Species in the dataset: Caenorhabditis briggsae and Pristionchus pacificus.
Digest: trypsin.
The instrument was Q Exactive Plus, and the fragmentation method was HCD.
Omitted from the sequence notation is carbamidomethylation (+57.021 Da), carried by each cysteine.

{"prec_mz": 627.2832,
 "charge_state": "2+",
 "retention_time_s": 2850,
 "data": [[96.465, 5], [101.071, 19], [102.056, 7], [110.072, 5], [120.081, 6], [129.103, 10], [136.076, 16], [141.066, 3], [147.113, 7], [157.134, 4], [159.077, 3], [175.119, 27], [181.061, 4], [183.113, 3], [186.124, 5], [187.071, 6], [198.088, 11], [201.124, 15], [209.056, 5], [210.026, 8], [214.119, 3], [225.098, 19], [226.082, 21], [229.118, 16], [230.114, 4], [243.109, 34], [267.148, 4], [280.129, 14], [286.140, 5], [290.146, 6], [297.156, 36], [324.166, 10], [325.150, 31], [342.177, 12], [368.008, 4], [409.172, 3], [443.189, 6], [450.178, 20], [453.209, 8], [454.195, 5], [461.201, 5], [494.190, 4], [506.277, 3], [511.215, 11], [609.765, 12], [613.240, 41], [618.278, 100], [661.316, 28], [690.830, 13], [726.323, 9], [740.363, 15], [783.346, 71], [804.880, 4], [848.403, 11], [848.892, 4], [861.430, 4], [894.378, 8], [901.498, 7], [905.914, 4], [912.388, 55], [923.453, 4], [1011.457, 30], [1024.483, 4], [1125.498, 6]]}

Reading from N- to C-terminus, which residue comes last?
Arginine (R).

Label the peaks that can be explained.
101.071 a1, 102.056 E immonium, 136.076 Y immonium, 159.077 int. EG-CO, 175.119 y1, 186.124 int. NV-CO, 187.071 int. EG, 201.124 int. VE-CO, 214.119 int. NV, 225.098 b2-H2O, 226.082 b2-NH3, 229.118 int. VE, 243.109 b2, 286.140 int. VEG, 290.146 y2, 324.166 b3-H2O, 325.150 b3-NH3, 342.177 b3, 450.178 y3, 453.209 b4-H2O, 454.195 b4-NH3, 511.215 b5-NH3, 613.240 y4, 618.278 parent-H2O++, 726.323 y5, 783.346 y6, 894.378 y7-H2O, 912.388 y7, 1011.457 y8, 1125.498 y9

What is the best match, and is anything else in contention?
1. QNVEGLYCDR (prob. 0.99)